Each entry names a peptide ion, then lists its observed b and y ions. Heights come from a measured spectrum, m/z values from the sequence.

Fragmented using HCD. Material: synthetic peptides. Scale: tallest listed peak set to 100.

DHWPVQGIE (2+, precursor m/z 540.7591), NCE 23
148.060	69	y1
253.093	5	b2
261.145	12	y2
318.166	14	y3
382.180	6	b6 2+
410.690	58	b7 2+
439.172	21	b3
446.225	13	y4
467.233	22	b8 2+
536.225	2	b4
545.293	1	y5
635.294	20	b5
642.346	3	y6
763.352	34	b6
820.374	100	b7
828.425	1	y7
933.458	42	b8

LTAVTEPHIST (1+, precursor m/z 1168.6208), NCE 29
385.245	3	b4
457.241	8	y4
554.293	100	y5
615.335	7	b6
683.336	8	y6
712.388	3	b7
784.384	10	y7
849.446	37	b8
954.489	4	y9
962.531	37	b9
1049.563	13	b10

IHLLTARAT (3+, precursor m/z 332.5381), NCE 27
120.066	26	y1
209.624	2	y4 2+
251.150	68	b2
260.148	5	y5 2+
289.687	3	b5 2+
347.204	20	y3
364.234	91	b3
418.241	100	y4
477.318	12	b4
519.289	49	y5
632.373	5	y6